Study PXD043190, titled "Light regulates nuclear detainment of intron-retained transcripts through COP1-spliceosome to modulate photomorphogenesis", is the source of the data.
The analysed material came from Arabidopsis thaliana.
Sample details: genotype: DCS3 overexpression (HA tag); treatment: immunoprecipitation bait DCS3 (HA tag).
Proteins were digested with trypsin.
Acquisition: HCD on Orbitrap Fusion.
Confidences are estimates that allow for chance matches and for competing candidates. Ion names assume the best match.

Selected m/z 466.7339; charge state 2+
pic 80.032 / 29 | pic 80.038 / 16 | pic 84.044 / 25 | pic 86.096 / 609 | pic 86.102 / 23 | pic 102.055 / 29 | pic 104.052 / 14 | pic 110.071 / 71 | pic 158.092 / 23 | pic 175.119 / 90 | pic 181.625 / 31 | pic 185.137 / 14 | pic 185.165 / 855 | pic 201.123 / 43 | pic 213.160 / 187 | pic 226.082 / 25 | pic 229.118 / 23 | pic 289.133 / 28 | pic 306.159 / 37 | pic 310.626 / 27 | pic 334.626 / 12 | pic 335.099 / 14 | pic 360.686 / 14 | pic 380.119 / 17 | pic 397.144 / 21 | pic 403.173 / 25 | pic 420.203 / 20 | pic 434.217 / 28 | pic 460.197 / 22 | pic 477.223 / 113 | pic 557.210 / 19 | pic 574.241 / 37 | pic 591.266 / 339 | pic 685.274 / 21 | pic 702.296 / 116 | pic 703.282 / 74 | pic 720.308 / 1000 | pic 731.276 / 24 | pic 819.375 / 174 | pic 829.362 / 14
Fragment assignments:
- 175.119: y1 +R
- 306.159: y2 +M
- 420.203: y3 +N
- 477.223: y4 +G
- 591.266: y5 +N
- 720.308: y6 +E
- 819.375: y7 +V
- 213.160: b2 +LV
- 158.092: y1-NH3
- 289.133: y2-NH3
- 403.173: y3-NH3
- 460.197: y4-NH3
- 574.241: y5-NH3
- 702.296: y6-H2O
- 703.282: y6-NH3
- 185.165: a2
- 201.123: internal VE-CO
- 229.118: internal VE
- 84.044: imm. E-H2O
- 86.096: imm. L/I
- 102.055: imm. E
- 104.052: imm. M
Candidate: LVENGNMR
Confidence: 99%
Runners-up: none close
Modified residues: none
Molecular formula: C37H65N13O13S
Monoisotopic mass: 931.4546 Da
Share of listed intensity explained: 90%
Bond coverage: 7 of 7
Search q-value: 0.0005
Neutral mass: 931.453 Da
Stretches of unproven order: none